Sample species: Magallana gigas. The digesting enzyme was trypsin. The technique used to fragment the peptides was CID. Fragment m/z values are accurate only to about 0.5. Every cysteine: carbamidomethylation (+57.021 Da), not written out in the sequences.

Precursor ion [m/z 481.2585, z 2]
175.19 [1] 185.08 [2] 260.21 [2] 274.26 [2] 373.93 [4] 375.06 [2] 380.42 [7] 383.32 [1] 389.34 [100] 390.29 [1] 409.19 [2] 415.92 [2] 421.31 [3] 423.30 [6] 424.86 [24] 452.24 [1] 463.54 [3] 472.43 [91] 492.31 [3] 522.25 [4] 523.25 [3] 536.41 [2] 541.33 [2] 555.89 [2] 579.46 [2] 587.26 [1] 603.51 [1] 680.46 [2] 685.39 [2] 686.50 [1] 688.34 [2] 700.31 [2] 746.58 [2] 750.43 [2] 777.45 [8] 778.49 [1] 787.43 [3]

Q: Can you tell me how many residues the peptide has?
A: 9 amino acid residues.

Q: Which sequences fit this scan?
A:
* (ac)-AAPTSAFVR, probability 99%

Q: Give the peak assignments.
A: y2 at 274.26 | y7-H2O^2 at 380.42 | y7^2 at 389.34 | y3 at 421.31 | y8^2 at 424.86 | precursor-H2O^2 at 472.43 | y4 at 492.31 | y7 at 777.45 | y7 iso1 at 778.49 | b8 at 787.43